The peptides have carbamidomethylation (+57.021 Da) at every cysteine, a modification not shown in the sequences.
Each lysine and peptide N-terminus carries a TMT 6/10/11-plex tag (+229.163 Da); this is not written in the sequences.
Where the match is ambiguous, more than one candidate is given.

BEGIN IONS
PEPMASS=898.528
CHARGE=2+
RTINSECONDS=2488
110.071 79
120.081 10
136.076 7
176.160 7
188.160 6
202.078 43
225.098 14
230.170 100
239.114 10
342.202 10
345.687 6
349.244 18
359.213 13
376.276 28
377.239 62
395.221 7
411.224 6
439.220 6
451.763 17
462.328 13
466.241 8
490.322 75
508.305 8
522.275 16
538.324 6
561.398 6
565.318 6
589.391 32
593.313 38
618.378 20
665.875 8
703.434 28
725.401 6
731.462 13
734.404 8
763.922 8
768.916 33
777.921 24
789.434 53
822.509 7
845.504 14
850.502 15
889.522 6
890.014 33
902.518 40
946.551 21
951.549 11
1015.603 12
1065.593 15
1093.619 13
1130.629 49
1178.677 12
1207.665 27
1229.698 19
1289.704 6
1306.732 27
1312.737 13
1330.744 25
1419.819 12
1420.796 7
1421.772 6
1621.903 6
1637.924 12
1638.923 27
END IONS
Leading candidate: FIVNFTNLQNK (firm, 99%)
Modified residues: only the fixed ones | Chemical formula: C78[13C]8H136N18[15N]2O21 | Calculated monoisotopic mass: 1795.0398 Da | Matched intensity: 48% | Measured neutral mass: 1795.041 Da | Order not fixed by the main ion series: none
Fragment annotation: 120.081 is imm F | 230.170 is intact tag | 349.244 is a1 | 376.276 is y1 | 377.239 is b1 | 462.328 is a2 | 490.322 is b2 | 561.398 is a3 | 589.391 is b3 | 618.378 is y3 | 703.434 is b4 | 731.462 is y4 | 822.509 is a5 | 845.504 is y5 | 850.502 is b5 | 889.522 is prec-H2O^2 | 890.014 is prec-NH3^2 | 946.551 is y6 | 951.549 is b6 | 1065.593 is b7 | 1093.619 is y7 | 1178.677 is b8 | 1207.665 is y8 | 1289.704 is b9-NH3 | 1306.732 is b9 | 1419.819 is y10

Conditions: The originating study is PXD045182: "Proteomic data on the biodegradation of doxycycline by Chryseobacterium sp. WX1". The sample comes from Chryseobacterium sp. P567. The sample: strain: WX1; material: cells; time: 24 h; medium: doxycycline degradation medium. Proteolysis: trypsin. The peptide ions were fragmented by HCD; the mass spectrometer was Orbitrap Exploris 480.